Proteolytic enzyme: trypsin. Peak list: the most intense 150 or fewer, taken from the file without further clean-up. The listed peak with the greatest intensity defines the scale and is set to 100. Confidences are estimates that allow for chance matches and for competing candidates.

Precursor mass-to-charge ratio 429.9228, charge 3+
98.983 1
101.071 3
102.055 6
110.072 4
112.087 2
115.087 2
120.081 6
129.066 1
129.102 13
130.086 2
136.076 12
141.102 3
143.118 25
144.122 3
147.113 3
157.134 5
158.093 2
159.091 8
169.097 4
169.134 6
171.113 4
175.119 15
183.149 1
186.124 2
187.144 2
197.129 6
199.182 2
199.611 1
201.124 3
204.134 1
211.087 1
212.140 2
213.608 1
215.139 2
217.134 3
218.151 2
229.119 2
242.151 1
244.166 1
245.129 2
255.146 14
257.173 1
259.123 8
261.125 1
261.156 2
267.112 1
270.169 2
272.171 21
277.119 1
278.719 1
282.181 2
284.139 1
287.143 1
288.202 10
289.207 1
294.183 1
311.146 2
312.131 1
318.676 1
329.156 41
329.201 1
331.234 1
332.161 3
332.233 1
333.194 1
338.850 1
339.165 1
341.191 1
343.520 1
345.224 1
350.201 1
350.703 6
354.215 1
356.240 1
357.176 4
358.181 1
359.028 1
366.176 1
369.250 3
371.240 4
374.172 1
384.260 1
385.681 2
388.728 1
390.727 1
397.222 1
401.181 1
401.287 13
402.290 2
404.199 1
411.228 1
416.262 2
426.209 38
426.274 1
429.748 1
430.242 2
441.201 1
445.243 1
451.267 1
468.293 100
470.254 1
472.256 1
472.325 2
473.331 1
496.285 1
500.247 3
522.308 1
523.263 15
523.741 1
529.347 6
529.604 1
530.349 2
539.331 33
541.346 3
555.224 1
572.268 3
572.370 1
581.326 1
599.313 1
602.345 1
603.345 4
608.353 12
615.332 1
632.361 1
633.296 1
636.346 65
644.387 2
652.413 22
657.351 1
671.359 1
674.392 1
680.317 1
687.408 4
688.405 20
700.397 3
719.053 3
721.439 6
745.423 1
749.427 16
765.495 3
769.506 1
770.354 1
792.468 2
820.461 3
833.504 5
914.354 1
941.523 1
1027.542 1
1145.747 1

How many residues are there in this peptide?
It contains 12 residues.

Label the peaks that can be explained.
y1 +R 175.119 | y2 +P 272.171 | y3 +V 371.240 | y3^2+ 186.124 | y4 +P 468.293 | y5 +A 539.331 | y5^2+ 270.169 | y6 +L 652.413 | y7 +L 765.495 | b3 +RGD 329.156 | b4 +P 426.209 | b4^2+ 213.608 | b5 +P 523.263 | b6 +L 636.346 | b6^2+ 318.676 | b7 +L 749.427 | b8 +A 820.461 | y1-NH3 158.093 | y2-NH3 255.146 | y3-NH3 354.215 | y4-NH3 451.267 | y5-NH3 522.308 | b3-H2O 311.146 | b3-NH3 312.131 | a6 608.353 | a7 721.439 | a8 792.468 | internal AP-CO 141.102 | internal AP 169.097 | internal PV-CO 169.134 | internal PV 197.129 | internal LAP 282.181 | internal PVP 294.183 | immonium R-NH3 112.087

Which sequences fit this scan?
RGDPPLLAPVPR
Certainty: 0.99

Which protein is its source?
F-box domain-containing protein (SMACR_00376, A0A8S8ZJF6), residues 1066 to 1077.